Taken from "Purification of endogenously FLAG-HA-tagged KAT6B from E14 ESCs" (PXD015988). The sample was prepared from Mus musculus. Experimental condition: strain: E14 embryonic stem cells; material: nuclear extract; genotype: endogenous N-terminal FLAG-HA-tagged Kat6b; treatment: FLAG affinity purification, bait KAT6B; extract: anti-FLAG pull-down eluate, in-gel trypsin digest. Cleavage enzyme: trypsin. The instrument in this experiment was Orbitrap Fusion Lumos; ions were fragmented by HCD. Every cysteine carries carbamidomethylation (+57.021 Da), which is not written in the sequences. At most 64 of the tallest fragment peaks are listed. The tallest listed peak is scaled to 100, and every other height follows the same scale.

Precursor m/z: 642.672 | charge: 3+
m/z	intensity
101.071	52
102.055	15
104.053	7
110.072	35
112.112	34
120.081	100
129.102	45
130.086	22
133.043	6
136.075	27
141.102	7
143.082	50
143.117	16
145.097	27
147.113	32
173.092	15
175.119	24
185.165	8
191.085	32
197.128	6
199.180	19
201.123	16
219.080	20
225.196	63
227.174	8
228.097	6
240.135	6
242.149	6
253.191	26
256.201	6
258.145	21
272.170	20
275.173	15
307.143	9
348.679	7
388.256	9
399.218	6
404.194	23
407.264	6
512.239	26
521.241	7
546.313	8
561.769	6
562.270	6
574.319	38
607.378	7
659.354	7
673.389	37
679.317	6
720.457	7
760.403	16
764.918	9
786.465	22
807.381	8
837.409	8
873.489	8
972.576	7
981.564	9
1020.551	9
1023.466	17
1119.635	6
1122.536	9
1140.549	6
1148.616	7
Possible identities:
  (+26)-LLCEHQFSVIVGELQK - 85%
  anything else - 15%
Modified residues: an acetaldehyde adduct on the N-terminus
Calculated mass: 1925.0081 Da
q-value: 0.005
From protein: Nuclear pore complex protein Nup155 (Nup155, Q99P88)
Neutral mass: 1924.994 Da
Order taken from the database: L1-L2, C3-H5, G12-E13
Peak annotations: {"120.081": "Imm-F", "225.196": "a2", "101.071": "Imm-Q", "129.102": "y1-H2O", "574.319": "y5", "673.389": "y6", "110.072": "Imm-H", "112.112": "a1", "147.113": "y1", "253.191": "b2", "512.239": "b8-H2O++", "404.194": "b6++", "786.465": "y7", "130.086": "y1-NH3", "258.145": "y2-NH3", "1023.466": "b8-H2O", "102.055": "Imm-E", "275.173": "y2", "388.256": "y3", "1122.536": "b9-H2O", "807.381": "b6", "837.409": "y14++", "521.241": "b8++", "972.576": "y9", "242.149": "int(LQ)", "562.270": "b9-NH3++", "133.043": "Imm-C(cam)", "679.317": "b5", "1119.635": "y10", "1140.549": "b9", "561.769": "b9-H2O++"}